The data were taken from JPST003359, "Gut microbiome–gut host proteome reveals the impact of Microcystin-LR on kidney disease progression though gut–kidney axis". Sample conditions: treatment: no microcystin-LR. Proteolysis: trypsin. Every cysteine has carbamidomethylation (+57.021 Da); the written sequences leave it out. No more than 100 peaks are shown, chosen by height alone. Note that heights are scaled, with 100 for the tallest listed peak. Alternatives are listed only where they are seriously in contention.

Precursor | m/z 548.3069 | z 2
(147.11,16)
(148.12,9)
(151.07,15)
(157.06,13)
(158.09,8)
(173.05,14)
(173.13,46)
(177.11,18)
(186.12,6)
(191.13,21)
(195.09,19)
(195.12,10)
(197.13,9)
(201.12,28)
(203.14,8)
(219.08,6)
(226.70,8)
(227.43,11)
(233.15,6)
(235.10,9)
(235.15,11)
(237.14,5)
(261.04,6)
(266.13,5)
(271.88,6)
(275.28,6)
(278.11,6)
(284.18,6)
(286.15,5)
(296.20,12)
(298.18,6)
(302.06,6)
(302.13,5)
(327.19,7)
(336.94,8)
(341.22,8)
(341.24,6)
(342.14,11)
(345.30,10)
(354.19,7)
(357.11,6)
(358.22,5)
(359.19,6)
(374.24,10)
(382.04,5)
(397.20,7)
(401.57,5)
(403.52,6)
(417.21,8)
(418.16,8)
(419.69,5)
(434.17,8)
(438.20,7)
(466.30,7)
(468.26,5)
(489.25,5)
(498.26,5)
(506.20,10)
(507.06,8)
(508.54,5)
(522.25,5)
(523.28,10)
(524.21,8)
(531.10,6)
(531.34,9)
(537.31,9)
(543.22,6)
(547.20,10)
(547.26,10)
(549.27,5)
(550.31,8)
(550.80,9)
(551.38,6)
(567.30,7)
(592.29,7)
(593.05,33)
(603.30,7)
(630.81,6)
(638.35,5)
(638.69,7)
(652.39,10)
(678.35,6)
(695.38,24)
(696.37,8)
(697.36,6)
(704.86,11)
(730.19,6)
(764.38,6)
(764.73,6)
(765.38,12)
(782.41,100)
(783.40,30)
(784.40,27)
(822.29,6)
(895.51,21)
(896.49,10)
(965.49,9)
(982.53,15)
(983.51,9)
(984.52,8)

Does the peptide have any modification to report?
No, none.

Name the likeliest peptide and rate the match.
LSISGTYNLK (99%)

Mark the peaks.
782.41 = y7; 173.13 = a2; 783.40 = y7 isotope; 201.12 = b2; 784.40 = y7 2nd isotope; 695.38 = y6; 895.51 = y8; 147.11 = y1; 982.53 = y9; 765.38 = y7-NH3; 296.20 = b3-H2O; 374.24 = y3; 965.49 = y9-NH3; 537.31 = y4; 764.38 = y7-H2O; 678.35 = y6-NH3; 638.35 = y5

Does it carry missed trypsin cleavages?
No site was missed.

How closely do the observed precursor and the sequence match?
Expected m/z 548.3059; deviation +1.9 ppm.